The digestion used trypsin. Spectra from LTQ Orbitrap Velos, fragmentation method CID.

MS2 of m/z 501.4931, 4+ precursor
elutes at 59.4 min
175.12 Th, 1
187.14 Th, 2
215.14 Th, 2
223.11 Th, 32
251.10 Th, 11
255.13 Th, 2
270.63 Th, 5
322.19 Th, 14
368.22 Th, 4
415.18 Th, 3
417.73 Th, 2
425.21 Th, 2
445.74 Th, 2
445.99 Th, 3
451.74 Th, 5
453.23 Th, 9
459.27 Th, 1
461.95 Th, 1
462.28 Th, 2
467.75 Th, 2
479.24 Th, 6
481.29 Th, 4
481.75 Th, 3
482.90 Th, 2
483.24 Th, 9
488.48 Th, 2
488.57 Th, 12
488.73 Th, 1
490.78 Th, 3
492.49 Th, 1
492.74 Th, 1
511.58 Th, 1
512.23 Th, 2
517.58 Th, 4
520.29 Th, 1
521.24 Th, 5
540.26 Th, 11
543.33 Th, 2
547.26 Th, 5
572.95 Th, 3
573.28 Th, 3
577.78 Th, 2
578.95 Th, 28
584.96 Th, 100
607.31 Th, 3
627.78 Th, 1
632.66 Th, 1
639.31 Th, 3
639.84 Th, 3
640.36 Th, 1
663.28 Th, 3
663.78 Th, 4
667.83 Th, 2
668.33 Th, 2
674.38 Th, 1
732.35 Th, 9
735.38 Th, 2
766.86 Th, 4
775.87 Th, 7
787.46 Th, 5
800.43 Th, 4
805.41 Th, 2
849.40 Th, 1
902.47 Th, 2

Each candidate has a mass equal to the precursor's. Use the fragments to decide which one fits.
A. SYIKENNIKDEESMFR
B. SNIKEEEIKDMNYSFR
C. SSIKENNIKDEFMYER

A, sequence SYIKENNIKDEESMFR. Matched b and y ions per candidate: 19 for A, 3 for B and 2 for C.

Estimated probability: 99%
Peak identities:
y1: 175.12
y2: 322.19
y3: 453.23
y4: 540.26
y4^2+: 270.63
y8^2+: 521.24
y9^2+: 577.78
y13^3+: 547.26
y14^3+: 584.96
y15^3+: 639.31
b2: 251.10
b7: 849.40
b7^2+: 425.21
b8^2+: 481.75
b11^2+: 667.83
b12^2+: 732.35
b12^3+: 488.57
b13^2+: 775.87
b13^3+: 517.58
y8-18^2+: 512.23
b13-18^2+: 766.86
a2: 223.11
b11^2+ M+1: 668.33